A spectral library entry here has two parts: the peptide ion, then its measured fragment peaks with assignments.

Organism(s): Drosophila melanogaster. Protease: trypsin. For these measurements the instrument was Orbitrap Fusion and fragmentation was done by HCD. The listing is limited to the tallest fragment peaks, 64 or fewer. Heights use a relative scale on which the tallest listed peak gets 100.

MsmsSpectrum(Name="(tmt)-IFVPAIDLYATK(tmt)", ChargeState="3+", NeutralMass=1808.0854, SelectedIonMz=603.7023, productMz=[110.071, 117.951, 120.081, 123.014, 133.742, 136.076, 169.097, 192.350, 227.960, 230.170, 242.218, 278.559, 285.788, 315.260, 343.255, 367.751, 376.275, 378.611, 384.236, 397.208, 433.449, 448.309, 463.374, 477.323, 490.322, 548.360, 561.395, 589.391, 711.423, 757.481, 758.486, 891.191, 985.592, 1007.697, 1137.174, 1692.665, 1737.656], h=[9, 9, 17, 8, 10, 52, 20, 9, 38, 54, 9, 10, 9, 10, 25, 10, 45, 8, 8, 28, 8, 9, 8, 47, 58, 52, 13, 100, 23, 23, 31, 8, 27, 9, 11, 10, 10], assignment=["", "", "imm. F", "", "", "imm. Y", "int PA", "", "", "cleaved tag", "", "", "", "a1", "b1", "", "y1", "", "", "int PAID", "", "", "", "y2", "b2", "y3", "a3", "b3", "y4", "b5", "", "", "b7", "", "", "", ""])
Confidence: firm